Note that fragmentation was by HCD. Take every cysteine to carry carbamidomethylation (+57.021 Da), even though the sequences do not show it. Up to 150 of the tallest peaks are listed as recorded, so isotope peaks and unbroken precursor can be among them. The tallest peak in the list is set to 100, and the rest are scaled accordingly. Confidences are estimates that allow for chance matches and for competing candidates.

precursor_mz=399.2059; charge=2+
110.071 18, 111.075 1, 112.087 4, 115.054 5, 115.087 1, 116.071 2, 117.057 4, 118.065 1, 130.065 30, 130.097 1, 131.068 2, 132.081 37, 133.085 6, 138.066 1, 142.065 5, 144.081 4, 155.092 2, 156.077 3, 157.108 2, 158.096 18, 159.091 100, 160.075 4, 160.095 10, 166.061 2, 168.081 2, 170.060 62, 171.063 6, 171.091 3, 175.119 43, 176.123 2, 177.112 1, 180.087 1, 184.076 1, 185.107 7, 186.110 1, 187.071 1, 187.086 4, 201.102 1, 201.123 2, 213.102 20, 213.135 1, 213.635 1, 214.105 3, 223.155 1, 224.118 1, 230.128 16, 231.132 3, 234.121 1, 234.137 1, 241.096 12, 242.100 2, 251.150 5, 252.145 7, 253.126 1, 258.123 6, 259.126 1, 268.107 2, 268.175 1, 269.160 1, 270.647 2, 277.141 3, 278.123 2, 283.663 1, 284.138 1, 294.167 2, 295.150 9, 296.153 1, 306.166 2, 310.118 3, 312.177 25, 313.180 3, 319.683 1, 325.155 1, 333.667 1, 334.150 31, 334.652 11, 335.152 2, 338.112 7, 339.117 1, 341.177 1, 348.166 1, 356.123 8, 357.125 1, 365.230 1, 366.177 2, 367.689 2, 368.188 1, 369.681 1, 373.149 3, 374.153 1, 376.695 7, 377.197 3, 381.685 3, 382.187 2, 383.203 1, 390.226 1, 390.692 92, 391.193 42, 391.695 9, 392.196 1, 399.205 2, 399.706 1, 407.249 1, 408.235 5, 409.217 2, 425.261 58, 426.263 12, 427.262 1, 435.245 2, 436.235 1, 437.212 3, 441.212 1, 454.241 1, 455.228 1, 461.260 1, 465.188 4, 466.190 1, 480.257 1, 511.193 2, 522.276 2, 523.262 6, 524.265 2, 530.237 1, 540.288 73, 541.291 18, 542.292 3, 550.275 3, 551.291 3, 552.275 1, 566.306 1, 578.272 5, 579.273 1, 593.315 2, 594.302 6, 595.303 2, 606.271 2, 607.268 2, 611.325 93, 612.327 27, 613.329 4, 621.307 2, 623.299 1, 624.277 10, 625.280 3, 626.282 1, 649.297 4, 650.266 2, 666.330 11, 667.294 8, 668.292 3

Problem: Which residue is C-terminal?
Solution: Arginine, written R.

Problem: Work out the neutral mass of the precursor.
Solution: 796.397 Da, i.e. (m/z − 1.00728) × 2.

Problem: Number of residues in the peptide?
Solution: Its length is 6 residues.

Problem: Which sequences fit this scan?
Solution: WADIHR, 0.99

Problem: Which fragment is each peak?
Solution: 175.119 -> y1; 312.177 -> y2; 425.261 -> y3; 540.288 -> y4; 270.647 -> y4(2+); 611.325 -> y5; 306.166 -> y5(2+); 258.123 -> b2; 373.149 -> b3; 623.299 -> b5; 157.108 -> y1-H2O; 294.167 -> y2-H2O; 295.150 -> y2-NH3; 407.249 -> y3-H2O; 408.235 -> y3-NH3; 522.276 -> y4-H2O; 523.262 -> y4-NH3; 593.315 -> y5-H2O; 594.302 -> y5-NH3; 230.128 -> a2; 390.692 -> parent-NH3(2+); 399.205 -> parent(2+); 187.071 -> internal AD; 223.155 -> internal IH-CO; 251.150 -> internal IH; 366.177 -> internal DIH; 437.212 -> internal ADIH; 110.071 -> immonium H; 112.087 -> immonium R-NH3; 159.091 -> immonium W; 111.075 -> immonium H+i; 160.095 -> immonium W+i; 176.123 -> y1+i; 231.132 -> a2+i; 259.126 -> b2+i; 296.153 -> y2-NH3+i; 313.180 -> y2+i; 374.153 -> b3+i; 391.193 -> parent-NH3(2+)+i; 391.695 -> parent-NH3(2+)+2i; 392.196 -> parent-NH3(2+)+3i; 399.706 -> parent(2+)+i; 426.263 -> y3+i; 524.265 -> y4-NH3+i; 541.291 -> y4+i; 542.292 -> y4+2i; 595.303 -> y5-NH3+i; 612.327 -> y5+i; 613.329 -> y5+2i

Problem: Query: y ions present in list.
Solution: y1, y2, y3, y4 and y5.